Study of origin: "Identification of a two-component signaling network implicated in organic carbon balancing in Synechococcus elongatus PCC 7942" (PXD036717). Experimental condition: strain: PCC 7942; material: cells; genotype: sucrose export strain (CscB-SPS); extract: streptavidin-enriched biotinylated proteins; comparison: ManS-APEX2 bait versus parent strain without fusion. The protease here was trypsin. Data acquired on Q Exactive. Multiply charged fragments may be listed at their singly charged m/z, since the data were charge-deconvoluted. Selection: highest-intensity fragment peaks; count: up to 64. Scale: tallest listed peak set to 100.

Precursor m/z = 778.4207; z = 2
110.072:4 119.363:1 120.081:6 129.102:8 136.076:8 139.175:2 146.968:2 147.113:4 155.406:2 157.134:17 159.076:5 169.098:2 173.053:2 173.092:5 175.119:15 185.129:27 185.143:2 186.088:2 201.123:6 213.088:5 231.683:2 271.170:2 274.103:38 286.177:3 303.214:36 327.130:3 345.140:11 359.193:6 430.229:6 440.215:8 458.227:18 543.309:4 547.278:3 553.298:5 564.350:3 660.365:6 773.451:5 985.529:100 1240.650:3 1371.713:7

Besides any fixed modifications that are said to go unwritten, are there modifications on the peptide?
No, none.

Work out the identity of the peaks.
175.119 [y_1 +R], 303.214 [y_2 +K], 547.278 [y_4 +ED], 660.365 [y_5 +L], 773.451 [y_6 +I], 985.529 [y_8 +PD], 1371.713 [y_12], 185.129 [b_2 +IA], 286.177 [b_3 +T], 458.227 [b_5 +GD], 440.215 [b_5-18], 553.298 [b_6-18], 157.134 [a_2], 430.229 [a_5], 159.076 [int. TG], 173.092 [int. AT], 213.088 [int. PD], 274.103 [int. TGD], 345.140 [int. ATGD]

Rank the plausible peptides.
IATGDIPDILEDKR
Reliability: near certain, 99%

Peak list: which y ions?
y1, y2, y4, y5, y6, y8 and y12.

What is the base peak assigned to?
The peak at m/z 985.529 is the ion y_8, which here means the last 8 residues (PDILEDKR), charge 1+.

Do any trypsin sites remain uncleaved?
The chain stayed uncut after K13, which makes 1.

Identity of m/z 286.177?
m/z 286.177, ion b_3, the first 3 residues (IAT), charge 1+.